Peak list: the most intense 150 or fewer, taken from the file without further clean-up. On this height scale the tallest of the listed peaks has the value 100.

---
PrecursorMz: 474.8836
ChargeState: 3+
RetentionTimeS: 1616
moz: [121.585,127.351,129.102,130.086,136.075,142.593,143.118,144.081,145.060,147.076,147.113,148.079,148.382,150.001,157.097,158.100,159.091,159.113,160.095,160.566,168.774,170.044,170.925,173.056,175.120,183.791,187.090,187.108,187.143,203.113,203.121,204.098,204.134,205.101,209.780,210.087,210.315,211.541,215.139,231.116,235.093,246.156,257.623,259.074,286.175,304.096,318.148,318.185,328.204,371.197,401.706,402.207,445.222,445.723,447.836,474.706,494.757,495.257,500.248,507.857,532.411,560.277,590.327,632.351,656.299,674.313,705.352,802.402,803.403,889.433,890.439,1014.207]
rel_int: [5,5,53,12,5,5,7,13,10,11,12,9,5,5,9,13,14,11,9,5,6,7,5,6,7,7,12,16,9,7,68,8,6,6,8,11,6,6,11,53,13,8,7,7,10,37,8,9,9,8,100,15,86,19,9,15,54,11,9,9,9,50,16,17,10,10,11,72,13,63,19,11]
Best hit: DGMMVSPDRETGK [0.99]
Mods: none | Elemental formula: C56H95N17O22S2 | Intensity explained: 67% | Cleavages seen: 9 of 12 | Protein's organism: Candidatus Thiodictyon | Order not shown by the fragments: D1-G2, R9-T11
What each peak is: 401.706: y(7)^2, 445.222: y(8)^2, 802.402: y(7), 203.121: int. MV-CO, 889.433: y(8), 494.757: y(9)^2, 231.116: int. MV, 129.102: y(1)-H2O, 560.277: y(10)^2, 304.096: b(3), 445.723: y(8)^2 13C, 890.439: y(8) 13C, 187.108: y(2)-NH3, 590.327: y(5), 402.207: y(7)^2 13C, 803.403: y(7) 13C, 130.086: y(1)-NH3, 147.113: y(1), 705.352: y(6), 495.257: y(9)^2 13C, 656.299: int. PDRETG, 145.060: a(2), 318.148: int. MVS, 204.134: y(2), 173.056: b(2)

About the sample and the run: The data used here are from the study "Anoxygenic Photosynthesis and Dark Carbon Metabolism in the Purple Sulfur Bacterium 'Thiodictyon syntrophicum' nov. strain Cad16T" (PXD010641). The sample originates from Candidatus Thiodictyon syntrophicum str. Cad16. Recorded for this sample: strain: Cad16T; genome: GCA_002813775.1; material: cells from in situ dialysis bag culture; medium: autotrophic Pfennig's medium II; setting: Lake Cadagno chemocline, in situ. Enzymatic digestion was performed using trypsin. Spectra from Q Exactive, fragmentation method HCD.